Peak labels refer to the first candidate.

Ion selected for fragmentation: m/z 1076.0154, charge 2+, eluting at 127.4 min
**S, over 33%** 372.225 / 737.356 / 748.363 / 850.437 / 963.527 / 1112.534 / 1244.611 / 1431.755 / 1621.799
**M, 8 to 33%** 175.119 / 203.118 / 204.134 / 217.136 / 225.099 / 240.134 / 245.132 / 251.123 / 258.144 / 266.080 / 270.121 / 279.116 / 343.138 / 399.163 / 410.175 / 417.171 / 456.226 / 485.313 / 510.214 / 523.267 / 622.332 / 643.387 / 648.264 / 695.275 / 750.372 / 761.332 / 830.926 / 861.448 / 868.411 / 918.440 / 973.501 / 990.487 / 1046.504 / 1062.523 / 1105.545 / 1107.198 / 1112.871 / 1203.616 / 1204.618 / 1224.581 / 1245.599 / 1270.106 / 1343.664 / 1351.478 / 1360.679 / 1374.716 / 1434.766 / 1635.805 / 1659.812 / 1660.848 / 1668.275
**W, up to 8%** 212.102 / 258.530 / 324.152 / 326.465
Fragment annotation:
204.134 y2 +GK
372.225 y4 +PA
485.313 y5 +L
1244.611 y11
1343.664 y12 +V
279.116 b2 +FM
695.275 b6
258.144 y3-NH3
251.123 a2
Plausible peptides:
* FMVDSDIVGC[+57.0215]NWIELPAGK: strong, 90%
Formula: C96H147N23O29S2; Theoretical neutral mass: 2150.0176 Da; Precursor error: -0.7 ppm; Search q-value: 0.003

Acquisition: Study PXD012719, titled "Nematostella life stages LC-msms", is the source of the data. The sample was prepared from Nematostella vectensis. Digest: trypsin. The mass spectrometer used was Q Exactive, with HCD as the fragmentation method.